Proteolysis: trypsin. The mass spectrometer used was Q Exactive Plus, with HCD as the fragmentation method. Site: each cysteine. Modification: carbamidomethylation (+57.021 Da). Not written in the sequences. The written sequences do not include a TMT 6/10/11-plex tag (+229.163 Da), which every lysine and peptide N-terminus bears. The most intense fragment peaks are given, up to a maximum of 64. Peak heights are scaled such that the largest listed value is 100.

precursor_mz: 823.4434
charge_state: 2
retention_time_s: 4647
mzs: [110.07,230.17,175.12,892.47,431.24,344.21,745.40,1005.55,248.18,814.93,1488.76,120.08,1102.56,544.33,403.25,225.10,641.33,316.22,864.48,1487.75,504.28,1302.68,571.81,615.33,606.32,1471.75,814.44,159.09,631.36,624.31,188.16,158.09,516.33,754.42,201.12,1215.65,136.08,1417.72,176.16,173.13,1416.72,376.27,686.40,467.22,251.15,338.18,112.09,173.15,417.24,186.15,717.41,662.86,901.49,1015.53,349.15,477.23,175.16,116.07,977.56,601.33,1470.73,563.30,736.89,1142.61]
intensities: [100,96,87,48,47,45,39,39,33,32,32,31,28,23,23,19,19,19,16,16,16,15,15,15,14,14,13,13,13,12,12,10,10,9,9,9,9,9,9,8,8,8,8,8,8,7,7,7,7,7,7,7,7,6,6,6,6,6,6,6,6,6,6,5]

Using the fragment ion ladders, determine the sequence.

Precursor (2+) at m/z 823.4434: neutral mass 1644.872 Da.

Reading from the C-terminal end, the y series starts at water plus a proton (19.018):
y1 175.12: +156.10 = R
y3 417.24: +242.12 = perhaps E + L/I, or N + Q (order unknown)
y4 504.28: +87.04 = S
y5 641.33: +137.05 = H
y6 754.42: +113.09 = L/I
y7 901.49: +147.07 = F
y8 1015.53: +114.04 = N
y9 1102.56: +87.03 = S
y10 1215.65: +113.09 = L/I
y11 1302.68: +87.03 = S
Subtract the last y ion from the whole peptide (MH+): 343.20 = N with the terminal +229.16

The b series goes from the N-terminus, and its starting value is a proton (1.007):
b1 344.21: +343.20 = N with the terminal +229.16
b2 431.24: +87.03 = S
b3 544.33: +113.09 = L/I
b4 631.36: +87.03 = S
b5 745.40: +114.04 = N
b6 892.47: +147.07 = F
b7 1005.55: +113.08 = L/I
b8 1142.61: +137.06 = H

So far the sequence reads NSLSNFLHS<242.12>R, with masses in place of the unread parts. L stands for leucine or isoleucine, which have the same mass.

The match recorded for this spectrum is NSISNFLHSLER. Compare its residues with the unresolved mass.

242.12: LE, 242.127 by calculation
The whole peptide comes to 1644.879 Da, against 1644.872 measured.

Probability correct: 99%
Peak assignments: 110.07 = H immonium; 112.09 = R-NH3 immonium; 120.08 = F immonium; 158.09 = y1-NH3+; 173.13 = int SI-CO; 175.12 = y1+; 201.12 = int SI; 225.10 = int HS; 230.17 = cleaved tag; 251.15 = int LH; 316.22 = a1+; 338.18 = int LHS; 344.21 = b1+; 349.15 = int SNF; 403.25 = a2+; 417.24 = y3+; 431.24 = b2+; 467.22 = int HSLE; 504.28 = y4+; 516.33 = a3+; 544.33 = b3+; 563.30 = b8-NH3++; 571.81 = b8++; 606.32 = b9-H2O++; 615.33 = b9++; 624.31 = y5-NH3+; 631.36 = b4+; 641.33 = y5+; 662.86 = b10-H2O++; 717.41 = a5+; 745.40 = b5+; 754.42 = y6+; 814.44 = precursor-H2O++; 814.93 = precursor-NH3++; 864.48 = a6+; 892.47 = b6+; 901.49 = y7+; 977.56 = a7+; 1005.55 = b7+; 1015.53 = y8+; 1102.56 = y9+; 1142.61 = b8+; 1215.65 = y10+; 1302.68 = y11+